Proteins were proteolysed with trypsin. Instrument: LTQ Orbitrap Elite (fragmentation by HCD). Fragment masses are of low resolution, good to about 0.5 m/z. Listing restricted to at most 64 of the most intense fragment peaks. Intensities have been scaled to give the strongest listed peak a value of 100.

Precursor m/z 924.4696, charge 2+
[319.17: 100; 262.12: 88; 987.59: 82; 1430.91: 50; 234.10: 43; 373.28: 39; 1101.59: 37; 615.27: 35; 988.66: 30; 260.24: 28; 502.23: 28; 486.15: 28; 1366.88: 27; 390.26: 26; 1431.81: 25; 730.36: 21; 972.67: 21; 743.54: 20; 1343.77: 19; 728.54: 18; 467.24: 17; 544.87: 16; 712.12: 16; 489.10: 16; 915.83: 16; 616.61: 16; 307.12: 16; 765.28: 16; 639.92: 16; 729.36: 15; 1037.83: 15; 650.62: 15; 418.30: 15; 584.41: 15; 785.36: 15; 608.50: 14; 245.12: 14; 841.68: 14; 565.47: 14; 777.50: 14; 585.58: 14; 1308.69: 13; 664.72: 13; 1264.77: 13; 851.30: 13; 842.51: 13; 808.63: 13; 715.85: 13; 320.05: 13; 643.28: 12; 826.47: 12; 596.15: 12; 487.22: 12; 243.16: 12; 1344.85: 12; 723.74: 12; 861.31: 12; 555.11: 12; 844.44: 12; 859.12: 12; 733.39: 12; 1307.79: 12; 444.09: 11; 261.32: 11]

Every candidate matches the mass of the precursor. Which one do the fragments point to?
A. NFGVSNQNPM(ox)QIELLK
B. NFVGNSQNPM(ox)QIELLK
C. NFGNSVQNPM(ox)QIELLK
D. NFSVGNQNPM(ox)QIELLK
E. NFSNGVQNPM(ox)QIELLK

A: NFGVSNQNPM(ox)QIELLK. Match counts for b and y ions: 15 for A, 12 for B, 12 for C, 10 for D and 10 for E.

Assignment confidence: very strong
Interpreted peaks: 260.24 y2, 373.28 y3, 502.23 y4, 743.54 y6, 987.59 y8, 1101.59 y9, 1343.77 y11, 1430.91 y12, 715.85 y12 2+, 262.12 b2, 319.17 b3, 418.30 b4, 861.31 b8, 243.16 y2-NH3, 245.12 b2-NH3, 730.36 b7-NH3, 844.44 b8-NH3, 234.10 a2, 390.26 a4, 615.27 y10 2+ or y5, 988.66 y8 isotope, 1344.85 y11 isotope, 1431.81 y12 isotope